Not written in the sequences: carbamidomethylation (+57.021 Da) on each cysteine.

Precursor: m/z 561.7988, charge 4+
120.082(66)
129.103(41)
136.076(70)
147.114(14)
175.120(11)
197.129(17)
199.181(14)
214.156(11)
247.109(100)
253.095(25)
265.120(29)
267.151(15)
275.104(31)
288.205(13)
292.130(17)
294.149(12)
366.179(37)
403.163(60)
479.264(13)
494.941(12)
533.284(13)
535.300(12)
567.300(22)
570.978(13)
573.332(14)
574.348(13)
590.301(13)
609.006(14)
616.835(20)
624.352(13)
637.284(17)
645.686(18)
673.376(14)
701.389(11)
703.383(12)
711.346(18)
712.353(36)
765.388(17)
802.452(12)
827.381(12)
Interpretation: EYQIIDHLVGPTLKDEVM(+15.99)K
Estimated probability: 0.99
Formula: C100H162N24O32S
Precursor error: +6.8 ppm
Matched intensity: 50%
Backbone bonds with an ion: 10 of 18
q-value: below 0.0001
Residues whose order the peaks leave open: E1-I4, G10-L13, D15-V17
Fragment matches:
120.082(66) = ?
129.103(41) = y1-H2O+
136.076(70) = imm. Y
147.114(14) = y1+
175.120(11) = ?
197.129(17) = ?
199.181(14) = ?
214.156(11) = ?
247.109(100) = ?
253.095(25) = ?
265.120(29) = a2+
267.151(15) = ?
275.104(31) = b2-H2O+
288.205(13) = ?
292.130(17) = ?
294.149(12) = y2+
366.179(37) = int. IDH
403.163(60) = b3-H2O+
479.264(13) = int. IIDH
494.941(12) = y13+++
533.284(13) = y14+++
535.300(12) = y10-CH4SO++
567.300(22) = y10++
570.978(13) = y15+++
573.332(14) = ?
574.348(13) = ?
590.301(13) = ?
609.006(14) = ?
616.835(20) = y11++
624.352(13) = ?
637.284(17) = y5+
645.686(18) = ?
673.376(14) = y12++
701.389(11) = y6-CH4SO+
703.383(12) = ?
711.346(18) = ?
712.353(36) = ?
765.388(17) = y6+
802.452(12) = ?
827.381(12) = ?

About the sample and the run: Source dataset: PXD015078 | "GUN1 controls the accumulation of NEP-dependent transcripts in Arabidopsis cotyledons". Sampled organism(s): Arabidopsis thaliana. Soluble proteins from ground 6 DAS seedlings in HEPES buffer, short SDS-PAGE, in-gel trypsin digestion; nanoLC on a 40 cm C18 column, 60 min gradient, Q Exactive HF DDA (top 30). The sample: strain: Col-0; genotype: wild type; material: seedlings (cotyledons); treatment: lincomycin; time: 6 days after sowing; extract: soluble protein fraction. The protease here was trypsin.